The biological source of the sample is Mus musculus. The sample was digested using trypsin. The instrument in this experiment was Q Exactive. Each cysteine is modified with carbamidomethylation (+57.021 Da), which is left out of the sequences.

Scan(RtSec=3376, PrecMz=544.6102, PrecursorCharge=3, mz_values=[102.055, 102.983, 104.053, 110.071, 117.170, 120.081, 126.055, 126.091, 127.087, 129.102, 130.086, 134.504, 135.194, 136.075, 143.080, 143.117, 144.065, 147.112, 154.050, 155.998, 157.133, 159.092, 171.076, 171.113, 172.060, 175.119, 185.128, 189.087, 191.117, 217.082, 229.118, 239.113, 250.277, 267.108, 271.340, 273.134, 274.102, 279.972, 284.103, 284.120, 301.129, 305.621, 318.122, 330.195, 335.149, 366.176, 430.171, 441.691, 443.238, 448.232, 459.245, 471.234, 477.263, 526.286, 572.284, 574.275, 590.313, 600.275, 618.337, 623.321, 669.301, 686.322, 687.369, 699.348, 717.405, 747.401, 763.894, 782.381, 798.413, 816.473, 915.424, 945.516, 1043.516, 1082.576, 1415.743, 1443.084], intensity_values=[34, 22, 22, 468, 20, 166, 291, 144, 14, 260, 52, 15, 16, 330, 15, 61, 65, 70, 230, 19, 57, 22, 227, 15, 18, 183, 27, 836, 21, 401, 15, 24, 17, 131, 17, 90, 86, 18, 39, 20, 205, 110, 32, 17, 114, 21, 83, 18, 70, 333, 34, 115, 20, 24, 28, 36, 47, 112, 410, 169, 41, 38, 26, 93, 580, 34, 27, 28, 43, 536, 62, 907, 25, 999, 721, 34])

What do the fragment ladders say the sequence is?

The precursor, m/z 544.6102 with charge state 3+, has neutral mass 1630.809 Da.

y series, C-terminal end first, starting from the mass of water plus a proton (19.018):
y1 175.119: +156.101 = R
y2 335.149: +160.030 = C(+57.02)
y3 448.232: +113.083 = L/I
y(n) 618.337: +170.105 = a gap, perhaps A + V, or G + L/I
y(n) 717.405: +99.068 = V
y(n) 816.473: +99.068 = V
y(n) 945.516: +129.043 = E
y(n) 1082.576: +137.060 = H
y(n) 1415.743: +333.167 = a gap, perhaps F + W
Gap from the last y ion to MH+: 216.07 = a gap, perhaps D + T, or E + S

b series (read from the N-terminus; start 1.007, a proton):
b2 217.082: +216.075 = a gap, perhaps D + T, or E + S
b3 274.102: +57.020 = G
b(n) 915.424: +641.322 = residues left unassigned

The complement of y 1082.576 lies 276.15 from b 274.102: a gap, perhaps L/I + Y

So far the sequence reads {216.075}G{276.15}HEVV{170.105}LCR, with masses in place of the unread parts. L stands for leucine or isoleucine, which have the same mass.

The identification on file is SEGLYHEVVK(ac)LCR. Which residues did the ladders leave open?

216.075 = SE (calculated 216.075)
276.15 = LY (calculated 276.147)
170.105 = K(ac) (calculated 170.106)
The peptide's calculated mass is 1630.814 Da.

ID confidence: 99%
Peak assignments: y8+ 1082.58, y7+ 945.52, a2+ 189.09, y11+ 1415.74, y5+ 717.41, y6+ 816.47, Imm-H 110.07, y4+ 618.34, b2+ 217.08, y3+ 448.23, Imm-Y 136.08, YH internal 301.13, y1+ 175.12, y9++ 623.32, Imm-K(ac)-NH3 126.09, HE internal 267.11, GLYH internal 471.23, y2+ 335.15, YH-CO internal 273.13, b3+ 274.10, YHE internal 430.17, b8+ 915.42, Imm-K(ac) 143.12, b6-H2O+ 669.30, Imm-E 102.06, y2-NH3+ 318.12, y12-H2O++ 763.89, HE-CO internal 239.11, HEV internal 366.18, GL internal 171.11, EV internal 229.12